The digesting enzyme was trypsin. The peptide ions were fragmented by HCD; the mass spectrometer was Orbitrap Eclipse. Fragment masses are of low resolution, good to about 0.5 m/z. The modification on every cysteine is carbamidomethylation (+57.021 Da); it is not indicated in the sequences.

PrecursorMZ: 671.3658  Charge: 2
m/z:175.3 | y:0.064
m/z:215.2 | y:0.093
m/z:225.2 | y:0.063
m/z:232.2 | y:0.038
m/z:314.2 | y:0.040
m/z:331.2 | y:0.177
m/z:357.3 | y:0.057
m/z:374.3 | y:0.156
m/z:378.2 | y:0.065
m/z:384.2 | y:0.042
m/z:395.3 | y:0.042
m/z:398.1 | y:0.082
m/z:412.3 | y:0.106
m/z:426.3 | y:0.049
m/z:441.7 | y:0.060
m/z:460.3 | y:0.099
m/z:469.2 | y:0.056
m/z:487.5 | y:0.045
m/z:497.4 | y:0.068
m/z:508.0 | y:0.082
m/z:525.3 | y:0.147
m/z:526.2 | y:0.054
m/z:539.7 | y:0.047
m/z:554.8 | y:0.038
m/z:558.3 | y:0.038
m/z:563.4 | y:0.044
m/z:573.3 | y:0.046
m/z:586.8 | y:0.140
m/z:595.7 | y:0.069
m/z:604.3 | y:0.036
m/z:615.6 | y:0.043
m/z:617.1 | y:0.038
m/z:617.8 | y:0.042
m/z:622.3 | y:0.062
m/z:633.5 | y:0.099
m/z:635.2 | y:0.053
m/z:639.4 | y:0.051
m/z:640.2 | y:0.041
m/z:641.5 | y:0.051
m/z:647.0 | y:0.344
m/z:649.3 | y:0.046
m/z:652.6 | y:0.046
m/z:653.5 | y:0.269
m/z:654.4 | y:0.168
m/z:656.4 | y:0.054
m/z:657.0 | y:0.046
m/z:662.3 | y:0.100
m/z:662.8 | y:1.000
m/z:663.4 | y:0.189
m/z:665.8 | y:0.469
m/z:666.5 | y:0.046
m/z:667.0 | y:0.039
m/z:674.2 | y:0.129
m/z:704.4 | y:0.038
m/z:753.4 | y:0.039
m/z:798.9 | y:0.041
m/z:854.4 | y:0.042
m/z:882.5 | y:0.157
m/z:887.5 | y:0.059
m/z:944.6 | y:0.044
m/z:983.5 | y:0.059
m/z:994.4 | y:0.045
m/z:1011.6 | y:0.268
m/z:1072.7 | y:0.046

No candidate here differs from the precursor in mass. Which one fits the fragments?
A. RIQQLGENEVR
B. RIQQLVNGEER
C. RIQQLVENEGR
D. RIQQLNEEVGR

Choice D, RIQQLNEEVGR.

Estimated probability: 99%
Annotation:
662.8: parent-H2O++
1011.6: b_8+
331.2: y_3+
882.5: b_7+
460.3: y_4+
215.2: y_2-NH3+
398.1: b_3+
175.3: y_1+
639.4: b_5+
1072.7: y_9+
944.6: y_8+
314.2: y_3-NH3+
753.4: b_6+
232.2: y_2+